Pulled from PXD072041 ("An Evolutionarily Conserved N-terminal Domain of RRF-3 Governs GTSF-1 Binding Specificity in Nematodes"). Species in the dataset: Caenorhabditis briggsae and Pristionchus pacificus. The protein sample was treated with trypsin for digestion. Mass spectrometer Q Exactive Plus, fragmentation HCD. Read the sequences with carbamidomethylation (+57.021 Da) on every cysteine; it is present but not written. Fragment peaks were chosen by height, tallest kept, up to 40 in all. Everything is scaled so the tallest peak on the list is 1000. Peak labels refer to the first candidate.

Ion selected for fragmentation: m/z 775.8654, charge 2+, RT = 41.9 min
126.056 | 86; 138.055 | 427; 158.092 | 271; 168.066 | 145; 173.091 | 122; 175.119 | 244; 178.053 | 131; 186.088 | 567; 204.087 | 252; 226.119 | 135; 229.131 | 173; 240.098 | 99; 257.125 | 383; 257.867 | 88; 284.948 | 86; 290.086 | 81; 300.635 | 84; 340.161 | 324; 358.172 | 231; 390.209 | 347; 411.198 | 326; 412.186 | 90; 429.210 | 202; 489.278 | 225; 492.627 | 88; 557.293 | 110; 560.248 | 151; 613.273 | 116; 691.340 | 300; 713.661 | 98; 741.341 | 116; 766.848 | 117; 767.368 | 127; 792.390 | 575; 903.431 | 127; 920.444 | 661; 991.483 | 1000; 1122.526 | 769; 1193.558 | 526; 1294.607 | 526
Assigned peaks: 158.092 a2, 173.091 internal AT, 175.119 y1, 186.088 b2, 229.131 a3, 240.098 b3-NH3, 257.125 b3, 340.161 b4-H2O, 358.172 b4, 390.209 y3, 411.198 b5-H2O, 412.186 b5-NH3, 429.210 b5, 489.278 y4, 560.248 b6, 613.273 b7-H2O, 691.340 y6, 741.341 b8-H2O, 792.390 y7, 920.444 y8, 991.483 y9, 1122.526 y10, 1193.558 y11, 1294.607 y12
Sequences that fit:
1. NAATAMAQTSDVSQR - 99%
Modified residues: none | Calculated monoisotopic mass: 1549.7155 Da | Precursor mass error: +0.5 ppm | Intensity explained: 79% | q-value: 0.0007 | Source protein: Adenylate kinase (WBGene00106954, A0A2A6D033) | Species: Pristionchus pacificus | Neutral mass: 1549.716 Da | Order not fixed by the main ion series: N1-A2, S10-D11, S13-Q14